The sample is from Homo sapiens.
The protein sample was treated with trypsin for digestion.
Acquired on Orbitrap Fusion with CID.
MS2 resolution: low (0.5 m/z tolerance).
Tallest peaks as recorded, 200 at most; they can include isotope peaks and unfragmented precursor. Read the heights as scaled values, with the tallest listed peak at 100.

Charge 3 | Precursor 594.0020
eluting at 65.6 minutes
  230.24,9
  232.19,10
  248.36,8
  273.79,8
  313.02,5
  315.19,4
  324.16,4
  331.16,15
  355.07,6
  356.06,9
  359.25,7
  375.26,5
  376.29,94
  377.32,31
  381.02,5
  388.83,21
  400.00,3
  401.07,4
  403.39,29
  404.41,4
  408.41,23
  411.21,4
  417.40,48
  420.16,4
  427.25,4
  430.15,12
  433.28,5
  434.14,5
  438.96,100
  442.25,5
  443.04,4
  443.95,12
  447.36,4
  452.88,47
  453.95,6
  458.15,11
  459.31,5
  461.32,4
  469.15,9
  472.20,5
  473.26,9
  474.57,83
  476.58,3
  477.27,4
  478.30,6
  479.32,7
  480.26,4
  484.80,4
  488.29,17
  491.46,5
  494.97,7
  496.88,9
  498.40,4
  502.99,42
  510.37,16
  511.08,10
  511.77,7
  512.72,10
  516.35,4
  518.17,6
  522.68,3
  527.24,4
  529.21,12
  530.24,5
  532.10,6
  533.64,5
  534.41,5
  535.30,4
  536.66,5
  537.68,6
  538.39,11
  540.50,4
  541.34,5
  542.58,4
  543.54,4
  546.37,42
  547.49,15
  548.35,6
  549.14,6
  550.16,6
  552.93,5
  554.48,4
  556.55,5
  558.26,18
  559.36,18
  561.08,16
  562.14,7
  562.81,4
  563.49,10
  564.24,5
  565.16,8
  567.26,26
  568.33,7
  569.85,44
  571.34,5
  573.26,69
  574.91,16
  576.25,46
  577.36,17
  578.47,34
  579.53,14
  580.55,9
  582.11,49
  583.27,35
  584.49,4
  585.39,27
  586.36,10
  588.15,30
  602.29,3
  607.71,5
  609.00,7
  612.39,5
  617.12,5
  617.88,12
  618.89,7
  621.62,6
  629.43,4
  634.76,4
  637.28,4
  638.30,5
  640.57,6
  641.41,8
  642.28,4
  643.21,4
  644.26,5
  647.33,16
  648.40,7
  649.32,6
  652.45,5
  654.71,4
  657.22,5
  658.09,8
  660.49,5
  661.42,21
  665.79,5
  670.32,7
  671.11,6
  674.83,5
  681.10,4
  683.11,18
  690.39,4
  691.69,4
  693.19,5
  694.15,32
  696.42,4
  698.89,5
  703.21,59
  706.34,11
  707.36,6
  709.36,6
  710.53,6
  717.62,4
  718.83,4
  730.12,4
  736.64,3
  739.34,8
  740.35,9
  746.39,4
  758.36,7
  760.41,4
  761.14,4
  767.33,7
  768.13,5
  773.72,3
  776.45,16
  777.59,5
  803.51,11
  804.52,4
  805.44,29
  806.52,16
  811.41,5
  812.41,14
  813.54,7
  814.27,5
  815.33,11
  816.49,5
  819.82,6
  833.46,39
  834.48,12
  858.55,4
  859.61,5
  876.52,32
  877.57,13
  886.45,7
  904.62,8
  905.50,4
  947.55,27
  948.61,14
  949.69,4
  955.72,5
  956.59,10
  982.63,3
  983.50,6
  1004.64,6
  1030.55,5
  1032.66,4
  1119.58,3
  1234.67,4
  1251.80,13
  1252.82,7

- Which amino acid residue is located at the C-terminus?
  Lysine (K)

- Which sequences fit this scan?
  - [TMT6plex]-YLAEVAAGDDK[Acetyl]K[TMT6plex]	high, 99%

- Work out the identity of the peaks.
  273.79 (y2++); 331.16 (y3++); 376.29 (y1); 377.32 (y1 M+1); 388.83 (y4++); 417.40 (y5++); 438.96 (b6++); 452.88 (y6++); 474.57 (b7++); 478.30 (a2); 488.29 (y7++ or b2-H2O); 502.99 (b8++); 546.37 (y2); 547.49 (y2 M+1); 559.36 (b3-H2O); 588.15 (precursor-H2O+++); 617.88 (b10++); 661.42 (y3); 694.15 (y11++ or b11-H2O++); 703.21 (b11++); 706.34 (b4); 707.36 (b4 M+1); 776.45 (y4); 777.59 (y4 M+1); 805.44 (b5); 806.52 (b5 M+1); 833.46 (y5); 834.48 (y5 M+1); 876.52 (b6); 877.57 (b6 M+1); 947.55 (b7); 948.61 (b7 M+1); 1004.64 (b8); 1119.58 (b9); 1234.67 (b10)

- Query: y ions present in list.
  y1, y2, y3, y4, y5 and y6.

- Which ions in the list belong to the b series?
  b4, b5, b6, b7, b8, b9, b10 and b11.